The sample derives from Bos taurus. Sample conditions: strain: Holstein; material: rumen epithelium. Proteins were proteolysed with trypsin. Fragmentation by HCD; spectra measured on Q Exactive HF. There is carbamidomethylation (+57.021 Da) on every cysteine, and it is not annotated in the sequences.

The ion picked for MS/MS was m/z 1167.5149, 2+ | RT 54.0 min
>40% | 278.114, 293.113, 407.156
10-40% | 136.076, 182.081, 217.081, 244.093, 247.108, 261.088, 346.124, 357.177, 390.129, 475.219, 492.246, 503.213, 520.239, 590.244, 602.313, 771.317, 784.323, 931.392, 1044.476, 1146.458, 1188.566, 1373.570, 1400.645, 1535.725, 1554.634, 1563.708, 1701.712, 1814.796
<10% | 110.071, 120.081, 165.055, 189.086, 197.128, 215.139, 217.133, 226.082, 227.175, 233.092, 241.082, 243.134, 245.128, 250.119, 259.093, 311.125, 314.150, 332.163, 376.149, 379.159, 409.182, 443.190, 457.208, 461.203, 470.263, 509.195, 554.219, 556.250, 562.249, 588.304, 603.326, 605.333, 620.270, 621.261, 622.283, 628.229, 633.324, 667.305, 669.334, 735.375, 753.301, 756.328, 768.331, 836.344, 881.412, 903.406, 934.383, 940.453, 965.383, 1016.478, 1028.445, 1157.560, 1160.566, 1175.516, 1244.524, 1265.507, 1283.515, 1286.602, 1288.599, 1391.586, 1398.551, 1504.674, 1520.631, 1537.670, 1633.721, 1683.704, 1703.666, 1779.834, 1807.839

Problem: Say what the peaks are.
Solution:
  182.081 y1
  311.125 y2
  771.317 y6
  934.383 y7
  1146.458 y9
  1283.515 y10
  1398.551 y11
  1554.634 y13
  1701.712 y14
  1814.796 y15
  278.114 b2
  407.156 b3
  520.239 b4
  633.324 b5
  1188.566 b10
  1400.645 b12
  1563.708 b13
  1807.839 b15
  293.113 y2-18
  753.301 y6-18
  1265.507 y10-18
  1683.704 y14-18
  261.088 b2-17
  390.129 b3-17
  503.213 b4-17
  250.119 a2
  379.159 a3
  492.246 a4
  1160.566 a10
  1535.725 a13
  1779.834 a15
  189.086 SE-28 internal
  215.139 EI-28 internal
  217.081 SE internal
  217.133 PF-28 internal
  226.082 NE-18 internal
  227.175 IL internal
  241.082 EE-18 internal
  243.134 EI internal
  244.093 NE internal
  245.128 PF internal
  259.093 EE internal
  346.124 SEE internal
  357.177 NEI internal
  376.149 PDY internal
  409.182 GVDH internal
  461.203 PFSE internal
  470.263 NEIL internal
  590.244 PFSEE internal
  620.270 PDYPF internal
  110.071 imm(H)
  120.081 imm(F)
  136.076 imm(Y)

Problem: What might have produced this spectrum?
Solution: YNEILFGVDHPDYPFSEEY
Estimated probability: 99%

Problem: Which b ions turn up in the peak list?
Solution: b2, b3, b4, b5, b10, b12, b13 and b15.

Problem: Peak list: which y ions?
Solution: y1, y2, y6, y7, y9, y10, y11, y13, y14 and y15.